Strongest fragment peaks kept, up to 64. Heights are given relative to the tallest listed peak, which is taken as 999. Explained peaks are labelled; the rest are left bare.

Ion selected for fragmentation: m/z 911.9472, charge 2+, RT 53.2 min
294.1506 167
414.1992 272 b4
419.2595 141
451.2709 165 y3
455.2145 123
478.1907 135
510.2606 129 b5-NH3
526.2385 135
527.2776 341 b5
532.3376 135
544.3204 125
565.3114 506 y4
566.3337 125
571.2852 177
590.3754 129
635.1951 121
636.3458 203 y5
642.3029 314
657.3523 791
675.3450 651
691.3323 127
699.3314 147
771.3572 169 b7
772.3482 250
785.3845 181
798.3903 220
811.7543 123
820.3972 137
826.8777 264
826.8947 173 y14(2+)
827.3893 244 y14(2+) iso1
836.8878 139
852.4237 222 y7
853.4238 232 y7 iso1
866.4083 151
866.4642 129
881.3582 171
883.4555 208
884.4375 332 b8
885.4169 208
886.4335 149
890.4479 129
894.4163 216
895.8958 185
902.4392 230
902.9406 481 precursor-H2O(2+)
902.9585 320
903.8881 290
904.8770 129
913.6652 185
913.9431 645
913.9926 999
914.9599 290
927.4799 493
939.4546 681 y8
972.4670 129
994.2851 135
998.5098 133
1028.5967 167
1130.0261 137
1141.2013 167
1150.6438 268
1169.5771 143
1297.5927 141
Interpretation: AVDQLN[+0.9840]ELSSEANLYR
Assignment confidence: 0.95
Other candidates: -
Chemical formula: C77H123N21O30
Theoretical neutral mass: 1821.8745 Da
Precursor mass error: +2.9 ppm
Matched intensity: 27%
Bonds covered: 9 of 15
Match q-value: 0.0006
Neutral mass: 1821.880 Da
Stretches of unproven order: A1-V2, D3-Q4, N6-E7, S10-E11, L14-R16

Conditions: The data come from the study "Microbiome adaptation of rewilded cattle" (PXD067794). Material from Bos taurus was analysed. The study examines the gut microbiome of a herd of rewilded cattle foraging on forest plants, grasses and seaweeds, using metagenomics, metaproteomics and plant DNA sequencing. Faecal samples from one collection period were analysed by metaproteomics to see which forages are digested and how microbial functions look. The sample: material: feces; setting: rewilded free-ranging herd, forest and coastal foraging; extract: microbial cell protein, in-gel tryptic digest. Proteins were proteolysed with trypsin. The mass spectrometer used for acquisition was timsTOF Pro.